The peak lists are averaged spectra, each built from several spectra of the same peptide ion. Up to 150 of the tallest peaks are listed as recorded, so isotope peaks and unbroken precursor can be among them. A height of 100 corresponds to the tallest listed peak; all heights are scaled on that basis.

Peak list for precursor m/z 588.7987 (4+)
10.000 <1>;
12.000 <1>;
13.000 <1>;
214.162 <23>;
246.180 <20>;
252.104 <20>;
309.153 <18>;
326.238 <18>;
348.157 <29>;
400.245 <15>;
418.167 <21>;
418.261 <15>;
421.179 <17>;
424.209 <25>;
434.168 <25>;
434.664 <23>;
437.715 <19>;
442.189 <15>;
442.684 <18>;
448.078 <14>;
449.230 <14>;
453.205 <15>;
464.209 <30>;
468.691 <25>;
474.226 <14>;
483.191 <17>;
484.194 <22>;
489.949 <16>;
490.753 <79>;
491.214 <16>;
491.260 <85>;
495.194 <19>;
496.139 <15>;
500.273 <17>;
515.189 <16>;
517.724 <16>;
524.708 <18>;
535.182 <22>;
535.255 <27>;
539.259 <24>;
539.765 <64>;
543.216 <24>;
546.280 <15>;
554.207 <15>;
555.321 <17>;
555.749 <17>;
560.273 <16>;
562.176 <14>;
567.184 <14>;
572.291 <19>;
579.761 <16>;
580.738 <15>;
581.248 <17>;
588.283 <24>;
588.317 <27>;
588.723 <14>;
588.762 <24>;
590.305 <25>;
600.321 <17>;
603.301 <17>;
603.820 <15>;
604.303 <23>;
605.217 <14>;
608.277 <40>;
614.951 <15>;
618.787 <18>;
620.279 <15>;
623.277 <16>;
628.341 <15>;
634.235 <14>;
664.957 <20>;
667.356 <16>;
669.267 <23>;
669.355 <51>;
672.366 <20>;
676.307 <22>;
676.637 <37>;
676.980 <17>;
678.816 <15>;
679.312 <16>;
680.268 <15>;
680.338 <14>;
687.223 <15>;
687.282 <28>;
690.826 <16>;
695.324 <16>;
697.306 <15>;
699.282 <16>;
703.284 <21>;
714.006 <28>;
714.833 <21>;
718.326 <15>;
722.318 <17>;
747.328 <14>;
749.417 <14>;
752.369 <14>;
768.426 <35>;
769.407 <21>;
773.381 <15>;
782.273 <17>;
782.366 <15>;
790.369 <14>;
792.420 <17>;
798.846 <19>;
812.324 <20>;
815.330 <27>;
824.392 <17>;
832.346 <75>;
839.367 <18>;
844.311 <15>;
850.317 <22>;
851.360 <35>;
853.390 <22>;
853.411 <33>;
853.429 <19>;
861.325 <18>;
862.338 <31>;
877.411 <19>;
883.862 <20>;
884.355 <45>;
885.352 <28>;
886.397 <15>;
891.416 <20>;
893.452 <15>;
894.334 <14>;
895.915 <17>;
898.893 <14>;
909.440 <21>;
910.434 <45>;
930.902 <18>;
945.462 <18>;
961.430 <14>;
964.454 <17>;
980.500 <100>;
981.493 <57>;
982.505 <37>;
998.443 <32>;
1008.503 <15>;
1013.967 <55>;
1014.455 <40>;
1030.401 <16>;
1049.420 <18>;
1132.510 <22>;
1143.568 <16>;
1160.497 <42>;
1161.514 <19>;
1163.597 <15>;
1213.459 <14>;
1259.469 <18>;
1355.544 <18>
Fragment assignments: 246.18 (y2 +VK) | 418.26 (y4 +AT) | 555.32 (y5 +H) | 669.36 (y6 +N) | 768.43 (y7 +V) | 980.50 (y9 +PD) | 490.75 (y9^2) | 1143.57 (y10 +Y) | 572.29 (y10^2) | 1013.97 (y18^2) | 676.31 (y18^3) | 714.01 (y19^3 +I) | 326.24 (b3 +VII) | 400.25 (y4-18) | 714.83 (y13-17^2) | 491.26 (y9^2 13C) | 676.64 (y18^3 13C) | 676.98 (y18^3 13C2) | 981.49 (y9 13C) | 982.51 (y9 13C2) | 1014.46 (y18^2 13C)
Call: VIIWGNHSSSQYPDVNHATVK, good, 90%
Formula: C105H158N30O32; Monoisotopic mass: 2351.1658 Da; Share of listed intensity explained: 24%; Backbone bonds with an ion: 9 of 20; Protein match: Malate dehydrogenase, cytoplasmic (Q08062); Location: 182-202; Species: Zea mays; Order taken from the database: V1-I2, W4-Q11, P13-D14, A18-T19, V20-K21

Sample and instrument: Taxon: Zea mays. The fragments were produced by CID.